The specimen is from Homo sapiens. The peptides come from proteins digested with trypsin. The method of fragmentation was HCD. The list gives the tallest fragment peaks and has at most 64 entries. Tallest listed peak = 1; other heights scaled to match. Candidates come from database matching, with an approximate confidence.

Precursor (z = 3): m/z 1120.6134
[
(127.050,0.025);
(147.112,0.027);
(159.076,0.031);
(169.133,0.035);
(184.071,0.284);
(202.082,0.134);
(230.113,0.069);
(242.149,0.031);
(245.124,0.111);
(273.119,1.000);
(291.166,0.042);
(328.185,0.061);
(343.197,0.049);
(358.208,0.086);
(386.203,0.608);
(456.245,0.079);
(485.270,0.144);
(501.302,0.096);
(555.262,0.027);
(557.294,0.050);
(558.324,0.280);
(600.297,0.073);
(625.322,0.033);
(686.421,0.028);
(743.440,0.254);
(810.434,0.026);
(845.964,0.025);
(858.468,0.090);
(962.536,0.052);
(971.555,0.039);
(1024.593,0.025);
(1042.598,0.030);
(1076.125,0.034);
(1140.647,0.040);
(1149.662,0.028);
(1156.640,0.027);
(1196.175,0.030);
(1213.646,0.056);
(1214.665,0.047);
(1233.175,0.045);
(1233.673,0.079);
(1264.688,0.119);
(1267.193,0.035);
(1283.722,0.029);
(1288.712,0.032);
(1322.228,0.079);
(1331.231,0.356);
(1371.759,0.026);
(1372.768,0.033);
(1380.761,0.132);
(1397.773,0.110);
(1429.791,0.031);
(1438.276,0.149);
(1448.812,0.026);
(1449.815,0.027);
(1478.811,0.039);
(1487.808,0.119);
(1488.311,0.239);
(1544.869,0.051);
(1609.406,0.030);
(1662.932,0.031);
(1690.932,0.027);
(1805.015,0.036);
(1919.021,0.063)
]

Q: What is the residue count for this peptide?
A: Length: 34 residues.

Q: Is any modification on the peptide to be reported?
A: Yes, the peptide has carbamylation on the N-terminus.

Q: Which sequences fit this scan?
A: [Carbamyl]-TGAIVDVPVGEELLGRVVDALGNAIDGKGPIGSK [0.99]

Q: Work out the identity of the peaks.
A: 147.112 = y1 | 184.071 = b2-H2O | 202.082 = b2 | 242.149 = y5-H2O++ | 245.124 = a3 | 273.119 = b3 | 291.166 = y3 | 328.185 = IVD internal | 358.208 = a4 | 386.203 = b4 | 485.270 = b5 | 501.302 = y5 | 558.324 = y6 | 600.297 = b6 | 625.322 = PVGEEL internal | 686.421 = y7 | 743.440 = y8 | 858.468 = y9 | 962.536 = y20++ | 971.555 = y10 | 1156.640 = y12 | 1213.646 = y13 | 1233.175 = y25++ | 1233.673 = y25++ 13C | 1322.228 = y27-H2O++ | 1331.231 = y27++ | 1371.759 = y28-H2O++ | 1380.761 = y28++ | 1397.773 = y15 | 1438.276 = y29++ | 1487.808 = y30++ | 1488.311 = y30++ 13C

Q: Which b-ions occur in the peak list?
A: b2, b3, b4, b5 and b6.

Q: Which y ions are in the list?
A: y1, y3, y5, y6, y7, y8, y9, y10, y12, y13, y15, y20, y25, y27, y28, y29 and y30.